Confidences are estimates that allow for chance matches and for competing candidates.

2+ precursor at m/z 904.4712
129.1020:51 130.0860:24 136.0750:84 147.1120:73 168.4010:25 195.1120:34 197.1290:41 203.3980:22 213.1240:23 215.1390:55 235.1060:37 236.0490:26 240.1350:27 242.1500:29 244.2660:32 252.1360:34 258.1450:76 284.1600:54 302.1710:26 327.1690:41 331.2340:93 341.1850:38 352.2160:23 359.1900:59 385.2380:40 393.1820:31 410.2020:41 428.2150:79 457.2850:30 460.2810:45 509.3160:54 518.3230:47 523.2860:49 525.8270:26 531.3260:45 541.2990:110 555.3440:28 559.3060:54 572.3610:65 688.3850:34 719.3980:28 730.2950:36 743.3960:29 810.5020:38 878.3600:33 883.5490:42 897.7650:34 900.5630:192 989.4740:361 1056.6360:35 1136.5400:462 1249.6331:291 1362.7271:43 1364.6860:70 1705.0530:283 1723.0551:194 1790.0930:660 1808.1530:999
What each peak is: {"y1-H2O": 129.1020, "y1-NH3": 130.0860, "y1": 147.1120, "b3-H2O": 240.1350, "b3": 258.1450, "internal ITS-H2O": 284.1600, "internal ITS": 302.1710, "y3": 331.2340, "b4-H2O": 341.1850, "b4": 359.1900, "b5-H2O": 428.2150, "y4": 460.2810, "b6-H2O": 541.2990, "y5-H2O": 555.3440, "b6": 559.3060, "y6": 688.3850, "y9": 989.4740, "y10": 1136.5400, "y11": 1249.6331, "y12": 1362.7271}
Best hit: SGITSLLFGEDDLEALK
P(correct): 0.99
Elemental formula: C80H130N18O29
Calculated monoisotopic mass: 1806.9251 Da
Error: +1.5 ppm
Matched intensity: 36%
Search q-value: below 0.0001
Source protein: Small G protein signaling modulator 3 (Sgsm3, Q6P6R7)
Taxon: Rattus norvegicus
Order not shown by the fragments: S1-I3, G9-D11, D12-L13, A15-L16

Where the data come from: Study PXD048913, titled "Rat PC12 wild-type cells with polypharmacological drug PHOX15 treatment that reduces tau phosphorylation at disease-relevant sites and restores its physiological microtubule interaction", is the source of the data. The sample material stems from Rattus norvegicus. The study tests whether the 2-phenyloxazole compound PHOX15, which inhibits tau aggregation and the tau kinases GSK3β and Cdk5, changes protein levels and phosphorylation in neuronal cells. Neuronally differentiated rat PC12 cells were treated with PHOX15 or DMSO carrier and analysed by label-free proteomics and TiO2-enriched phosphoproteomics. Proteolysis was carried out with trypsin. Spectrometer: Q Exactive.